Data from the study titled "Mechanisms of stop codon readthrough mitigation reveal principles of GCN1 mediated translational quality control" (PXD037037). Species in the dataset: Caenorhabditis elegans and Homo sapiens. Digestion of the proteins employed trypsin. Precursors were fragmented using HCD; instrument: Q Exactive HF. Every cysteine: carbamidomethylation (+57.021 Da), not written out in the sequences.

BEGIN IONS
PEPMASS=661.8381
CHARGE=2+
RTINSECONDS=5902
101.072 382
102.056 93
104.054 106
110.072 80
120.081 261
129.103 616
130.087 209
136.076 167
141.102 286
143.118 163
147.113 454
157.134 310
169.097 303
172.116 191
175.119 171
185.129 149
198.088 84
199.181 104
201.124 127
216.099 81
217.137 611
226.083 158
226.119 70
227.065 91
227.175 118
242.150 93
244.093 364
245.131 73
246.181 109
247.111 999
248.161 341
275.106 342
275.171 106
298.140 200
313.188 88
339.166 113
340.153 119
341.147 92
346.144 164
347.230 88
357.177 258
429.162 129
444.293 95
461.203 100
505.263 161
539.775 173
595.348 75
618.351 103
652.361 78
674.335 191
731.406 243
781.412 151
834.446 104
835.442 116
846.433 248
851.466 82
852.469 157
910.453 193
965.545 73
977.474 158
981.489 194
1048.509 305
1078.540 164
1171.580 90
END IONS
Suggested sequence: MIPAEYITEGAK
Est. probability: 0.99
Also possible: -
Error: +2.2 ppm
Intensity explained: 35%
Cleavages seen: 8 of 11
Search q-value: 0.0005
Organism: Caenorhabditis elegans
Neutral mass: 1321.662 Da
Interpreted peaks:
y1-H2O	129.103
a2	217.137
y1	147.113
b9	1048.509
y1-NH3	130.087
internal-PAE	298.140
y9	981.489
y8	910.453
y10^2	539.775
Imm-Y	136.076
y10	1078.540
y5	505.263
y7	781.412
y2-NH3	201.124
Imm-M	104.054
y3	275.171
y6	618.351
internal-PAEY	461.203
Imm-E	102.056
b2	245.131
Likely also present: QDLIQQTFVTK/2 at m/z 660.86, with b2 244.093, y2 248.161, y3 347.230, b3 357.177, y5 595.348, y7 851.466